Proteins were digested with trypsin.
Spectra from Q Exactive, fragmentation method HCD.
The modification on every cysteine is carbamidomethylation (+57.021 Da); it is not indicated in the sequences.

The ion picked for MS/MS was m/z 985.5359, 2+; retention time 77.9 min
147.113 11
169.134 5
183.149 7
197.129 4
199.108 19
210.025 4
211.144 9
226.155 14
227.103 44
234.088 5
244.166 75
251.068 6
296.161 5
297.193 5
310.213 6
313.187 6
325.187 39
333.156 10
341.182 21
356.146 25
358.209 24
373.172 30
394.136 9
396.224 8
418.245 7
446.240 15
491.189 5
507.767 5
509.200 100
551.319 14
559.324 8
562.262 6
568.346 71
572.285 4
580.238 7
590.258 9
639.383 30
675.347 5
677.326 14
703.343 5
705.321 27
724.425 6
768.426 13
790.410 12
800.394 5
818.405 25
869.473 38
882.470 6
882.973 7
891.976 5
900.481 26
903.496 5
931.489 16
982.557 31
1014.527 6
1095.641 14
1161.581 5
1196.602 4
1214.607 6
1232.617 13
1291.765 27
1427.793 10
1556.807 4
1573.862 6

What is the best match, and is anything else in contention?
VSPEEHPVLLTEAPLNPK - 0.99

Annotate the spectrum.
y1+ (147.11), y2-H2O+ (226.16), y2+ (244.17), int PVL (310.21), int PLN (325.19), y3-NH3+ (341.18), int PEE (356.15), y3+ (358.21), int APLN (396.22), y5-NH3+ (551.32), y5+ (568.35), int PEEHP (590.26), y6+ (639.38), y7+ (768.43), y8+ (869.47), y9+ (982.56), y10+ (1095.64), y12+ (1291.77)

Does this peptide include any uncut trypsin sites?
The peptide contains none.

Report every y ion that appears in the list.
y1, y2, y3, y5, y6, y7, y8, y9, y10 and y12.

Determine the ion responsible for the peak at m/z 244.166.
For m/z 244.166, the assignment is y2+: the last 2 residues (PK), charge 1+.